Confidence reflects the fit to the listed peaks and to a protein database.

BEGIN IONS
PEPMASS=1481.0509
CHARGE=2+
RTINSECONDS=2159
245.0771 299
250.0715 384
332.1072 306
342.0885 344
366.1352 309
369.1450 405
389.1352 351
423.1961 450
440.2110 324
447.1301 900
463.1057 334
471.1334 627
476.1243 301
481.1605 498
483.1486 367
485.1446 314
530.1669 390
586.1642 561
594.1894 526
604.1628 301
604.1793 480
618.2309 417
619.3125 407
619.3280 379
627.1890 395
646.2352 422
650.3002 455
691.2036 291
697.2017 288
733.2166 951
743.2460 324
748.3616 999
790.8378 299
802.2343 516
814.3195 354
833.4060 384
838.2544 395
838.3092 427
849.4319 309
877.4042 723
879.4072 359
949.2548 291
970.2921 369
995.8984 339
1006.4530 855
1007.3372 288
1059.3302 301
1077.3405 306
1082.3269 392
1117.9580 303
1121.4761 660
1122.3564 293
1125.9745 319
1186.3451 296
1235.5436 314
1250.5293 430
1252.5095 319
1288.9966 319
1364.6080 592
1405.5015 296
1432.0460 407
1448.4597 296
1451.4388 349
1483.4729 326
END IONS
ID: DLGHPVEEEDELESGDQEDEDDESED (0.90)
Mods: none
Formula: C116H169N29O62
Precursor error: -3.1 ppm
Matched intensity: 29%
Protein: General vesicular transport factor p115 (USO1, O60763)
Residues: 929-954
Protein's organism: Homo sapiens
Neutral mass: 2960.087 Da
Termini: one end was not made by the enzyme
Order not shown by the fragments: D1-H4, P5-V6, L12-Q17, E18-D19, E20-D21, D22-D26
Peaks accounted for:
748.3616 → b7+
1006.4530 → b9+
877.4042 → b8+
1121.4761 → b10+
594.1894 → y5+
423.1961 → b4+
1250.5293 → b11+
619.3125 → b6+
838.2544 → y7+
1082.3269 → y9+
1451.4388 → y13-H2O+
995.8984 → b18-H2O++
332.1072 → y3-H2O+
1117.9580 → b20-H2O++
245.0771 → y2-H2O+
691.2036 → y6-H2O+

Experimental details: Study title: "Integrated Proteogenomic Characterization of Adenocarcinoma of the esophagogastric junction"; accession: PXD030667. The analysed material came from Homo sapiens. Cleaved with trypsin. Analysis was carried out on autoflex.